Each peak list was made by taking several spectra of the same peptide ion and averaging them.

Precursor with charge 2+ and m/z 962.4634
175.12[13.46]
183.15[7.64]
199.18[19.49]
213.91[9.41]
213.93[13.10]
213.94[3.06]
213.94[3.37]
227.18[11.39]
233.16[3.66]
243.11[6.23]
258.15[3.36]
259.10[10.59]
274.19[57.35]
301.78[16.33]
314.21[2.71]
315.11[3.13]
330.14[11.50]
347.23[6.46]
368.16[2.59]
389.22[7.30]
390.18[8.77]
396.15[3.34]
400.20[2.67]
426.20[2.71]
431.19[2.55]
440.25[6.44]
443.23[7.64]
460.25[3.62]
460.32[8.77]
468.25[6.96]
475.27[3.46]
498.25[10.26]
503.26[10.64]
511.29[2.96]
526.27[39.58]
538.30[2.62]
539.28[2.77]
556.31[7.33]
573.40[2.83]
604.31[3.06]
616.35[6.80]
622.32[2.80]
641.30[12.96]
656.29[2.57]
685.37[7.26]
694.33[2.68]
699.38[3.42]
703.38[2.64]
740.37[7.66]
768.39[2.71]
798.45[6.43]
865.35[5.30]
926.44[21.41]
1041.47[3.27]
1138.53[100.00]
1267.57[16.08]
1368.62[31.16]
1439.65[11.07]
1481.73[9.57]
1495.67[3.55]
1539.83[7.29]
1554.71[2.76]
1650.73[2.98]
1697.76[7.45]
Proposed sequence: LLSGNATEPDWVDHDVR
Posterior probability: 99%
Chemical formula: C83H126N24O29
Calculated mass: 1922.9123 Da
Bond coverage: 14 of 16
Fragment annotation:
175.12[13.46] "y1"
183.15[7.64] "unknown"
199.18[19.49] "a2"
213.91[9.41] "unknown"
213.93[13.10] "unknown"
213.94[3.06] "unknown"
213.94[3.37] "unknown"
227.18[11.39] "b2"
233.16[3.66] "unknown"
243.11[6.23] "int GNA"
258.15[3.36] "int LSG"
259.10[10.59] "int SGN"
274.19[57.35] "y2"
301.78[16.33] "unknown"
314.21[2.71] "b3"
315.11[3.13] "unknown"
330.14[11.50] "int SGNA"
347.23[6.46] "unknown"
368.16[2.59] "unknown"
389.22[7.30] "y3"
390.18[8.77] "unknown"
396.15[3.34] "unknown"
400.20[2.67] "unknown"
426.20[2.71] "unknown"
431.19[2.55] "unknown"
440.25[6.44] "unknown"
443.23[7.64] "unknown"
460.25[3.62] "unknown"
460.32[8.77] "unknown"
468.25[6.96] "b5-17"
475.27[3.46] "unknown"
498.25[10.26] "unknown"
503.26[10.64] "unknown"
511.29[2.96] "unknown"
526.27[39.58] "y4"
538.30[2.62] "b6-18"
539.28[2.77] "b6-17"
556.31[7.33] "b6"
573.40[2.83] "unknown"
604.31[3.06] "unknown"
616.35[6.80] "unknown"
622.32[2.80] "unknown"
641.30[12.96] "y5"
656.29[2.57] "unknown"
685.37[7.26] "unknown"
694.33[2.68] "unknown"
699.38[3.42] "unknown"
703.38[2.64] "unknown"
740.37[7.66] "y6"
768.39[2.71] "b8-18"
798.45[6.43] "unknown"
865.35[5.30] "unknown"
926.44[21.41] "y7"
1041.47[3.27] "y8"
1138.53[100.00] "y9"
1267.57[16.08] "y10"
1368.62[31.16] "y11"
1439.65[11.07] "y12"
1481.73[9.57] "unknown"
1495.67[3.55] "unknown"
1539.83[7.29] "unknown"
1554.71[2.76] "unknown"
1650.73[2.98] "b15"
1697.76[7.45] "y15"

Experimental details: Origin (species): Escherichia coli. The spectra were recorded with HCD fragmentation.